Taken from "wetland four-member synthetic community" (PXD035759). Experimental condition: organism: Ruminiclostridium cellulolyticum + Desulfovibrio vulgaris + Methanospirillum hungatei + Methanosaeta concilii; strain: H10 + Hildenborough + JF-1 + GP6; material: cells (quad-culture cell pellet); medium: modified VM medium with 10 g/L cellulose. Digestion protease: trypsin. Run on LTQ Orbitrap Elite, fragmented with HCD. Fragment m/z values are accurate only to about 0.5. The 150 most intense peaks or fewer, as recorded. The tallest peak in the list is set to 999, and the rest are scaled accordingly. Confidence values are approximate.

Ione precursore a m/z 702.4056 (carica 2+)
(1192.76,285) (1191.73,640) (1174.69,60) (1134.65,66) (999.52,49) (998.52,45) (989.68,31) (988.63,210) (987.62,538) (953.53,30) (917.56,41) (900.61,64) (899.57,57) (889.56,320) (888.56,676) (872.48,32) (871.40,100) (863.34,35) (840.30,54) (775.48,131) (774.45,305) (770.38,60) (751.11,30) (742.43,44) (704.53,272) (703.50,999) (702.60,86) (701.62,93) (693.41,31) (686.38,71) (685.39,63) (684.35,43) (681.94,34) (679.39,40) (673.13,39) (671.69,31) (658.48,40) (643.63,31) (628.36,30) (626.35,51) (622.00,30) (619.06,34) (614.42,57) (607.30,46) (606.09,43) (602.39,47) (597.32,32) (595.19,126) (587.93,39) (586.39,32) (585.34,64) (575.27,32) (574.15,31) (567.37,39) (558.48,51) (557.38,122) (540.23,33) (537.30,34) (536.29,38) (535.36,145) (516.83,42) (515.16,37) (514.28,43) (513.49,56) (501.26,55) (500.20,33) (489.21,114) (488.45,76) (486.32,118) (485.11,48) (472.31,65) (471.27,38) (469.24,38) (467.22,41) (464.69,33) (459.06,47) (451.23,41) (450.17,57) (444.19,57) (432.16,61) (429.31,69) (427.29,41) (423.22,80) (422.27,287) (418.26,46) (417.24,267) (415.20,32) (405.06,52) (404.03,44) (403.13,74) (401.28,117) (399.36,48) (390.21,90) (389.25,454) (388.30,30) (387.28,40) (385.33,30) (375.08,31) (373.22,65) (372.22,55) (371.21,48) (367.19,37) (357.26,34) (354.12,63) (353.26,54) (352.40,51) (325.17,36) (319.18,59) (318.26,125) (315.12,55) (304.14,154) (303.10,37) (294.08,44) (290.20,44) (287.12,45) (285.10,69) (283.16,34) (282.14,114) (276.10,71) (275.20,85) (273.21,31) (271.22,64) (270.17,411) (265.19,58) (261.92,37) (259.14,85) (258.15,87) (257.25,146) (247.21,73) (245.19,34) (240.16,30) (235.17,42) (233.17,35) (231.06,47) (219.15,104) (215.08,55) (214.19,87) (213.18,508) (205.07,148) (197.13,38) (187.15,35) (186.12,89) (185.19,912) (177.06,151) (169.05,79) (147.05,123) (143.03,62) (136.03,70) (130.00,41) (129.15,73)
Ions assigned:
mz,ion
147.05,y1 +K
275.20,y2 +Q
422.27,y3 +F
535.36,y4 +L
774.45,y7 +APA
888.56,y8 +N
987.62,y9 +V
1134.65,y10 +F
1191.73,y11 +G
213.18,b2 +VL
270.17,b3 +G
417.24,b4 +F
129.15,y1-H2O
257.25,y2-H2O
686.38,y6-NH3
871.40,y8-NH3
1174.69,y11-NH3
399.36,b4-H2O
185.19,a2
389.25,a4
488.45,a5
418.26,b4 isotope
423.22,y3 isotope
536.29,y4 isotope
775.48,y7 isotope
872.48,y8-NH3 isotope
889.56,y8 isotope
988.63,y9 isotope
1192.76,y11 isotope
Sequences that fit:
* VLGFVNAPALFQK 99%
Modified residues: none
Error: -0.4 ppm
Explained intensity: 48%
Cleavages seen: 9 of 12
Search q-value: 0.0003
Protein match: Aminotransferase class I and II (Ccel_1965, B8I3H0)
Position in protein: 277-289
Organism: Ruminiclostridium cellulolyticum
Observed mass: 1402.797 Da